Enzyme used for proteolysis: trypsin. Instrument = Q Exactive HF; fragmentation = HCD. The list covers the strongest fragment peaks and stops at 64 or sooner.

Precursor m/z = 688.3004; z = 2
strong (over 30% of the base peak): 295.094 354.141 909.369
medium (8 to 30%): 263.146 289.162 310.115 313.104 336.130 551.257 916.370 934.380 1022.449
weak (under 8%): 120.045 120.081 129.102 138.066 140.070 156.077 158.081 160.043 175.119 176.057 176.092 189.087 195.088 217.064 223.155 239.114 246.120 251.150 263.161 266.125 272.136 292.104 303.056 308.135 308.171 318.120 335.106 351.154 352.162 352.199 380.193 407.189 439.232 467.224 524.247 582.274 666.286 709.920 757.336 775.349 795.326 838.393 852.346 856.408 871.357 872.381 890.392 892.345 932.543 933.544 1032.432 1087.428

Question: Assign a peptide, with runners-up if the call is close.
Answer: DTHLGGEDFDNR - 0.99

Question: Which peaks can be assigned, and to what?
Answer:
* 909.369 = y8
* 354.141 = b3
* 289.162 = y2
* 1022.449 = y9
* 336.130 = b3-H2O
* 551.257 = y4
* 852.346 = y7
* 175.119 = y1
* 467.224 = b4
* 272.136 = y2-NH3
* 439.232 = a4
* 666.286 = y5
* 1087.428 = b10
* 892.345 = y8-NH3
* 524.247 = b5
* 352.199 = internal THL
* 795.326 = y6
* 120.081 = immonium F
* 189.087 = a2
* 308.171 = internal HLG

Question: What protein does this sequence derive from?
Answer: Heat shock-related 70 kDa protein 2 (HSPA2, P54652), residues 228 to 239 (not unique: other genes encoding it, 5).